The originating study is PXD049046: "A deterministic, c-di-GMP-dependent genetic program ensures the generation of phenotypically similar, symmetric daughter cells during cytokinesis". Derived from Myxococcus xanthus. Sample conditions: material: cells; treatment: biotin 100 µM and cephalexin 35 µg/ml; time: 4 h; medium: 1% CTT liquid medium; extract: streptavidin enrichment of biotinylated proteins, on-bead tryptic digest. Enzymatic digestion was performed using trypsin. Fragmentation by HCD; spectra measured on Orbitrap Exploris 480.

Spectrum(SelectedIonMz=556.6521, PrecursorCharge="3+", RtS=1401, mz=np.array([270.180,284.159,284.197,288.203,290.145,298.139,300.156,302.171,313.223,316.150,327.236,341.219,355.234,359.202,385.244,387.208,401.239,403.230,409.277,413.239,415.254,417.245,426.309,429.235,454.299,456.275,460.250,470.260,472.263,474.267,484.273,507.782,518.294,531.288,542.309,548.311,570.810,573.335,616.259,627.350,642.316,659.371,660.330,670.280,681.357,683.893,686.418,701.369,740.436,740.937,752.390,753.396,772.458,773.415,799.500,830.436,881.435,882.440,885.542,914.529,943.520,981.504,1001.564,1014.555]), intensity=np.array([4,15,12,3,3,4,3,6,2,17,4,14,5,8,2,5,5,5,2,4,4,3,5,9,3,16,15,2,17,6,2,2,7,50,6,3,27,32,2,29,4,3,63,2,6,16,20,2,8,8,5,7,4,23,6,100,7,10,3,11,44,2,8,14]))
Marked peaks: [(456.275, "y8++"), (570.810, "y11++"), (627.350, "y12++"), (683.893, "y13++"), (740.436, "y14++"), (302.171, "b3"), (415.254, "b4"), (284.159, "b3-H2O"), (740.937, "y14++ 13C")]
Ranked matches:
  STLLIGGDARPELVAR - 0.90
Chemical formula: C72H126N22O23; Calculated monoisotopic mass: 1666.9366 Da; Intensity explained: 17%; Precursor neutral mass: 1666.934 Da; Order not shown by the fragments: S1-T2, G6-D8, A9-R16
Another precursor seems to contribute: VALGLEGALDR [z=2] - b3 284.197, y2 290.145, b4 341.219, y3 403.230, b5 454.299, y4 474.267, y5 531.288, y6 660.330, y7 773.415, y8 830.436, y9 943.520, y10 1014.555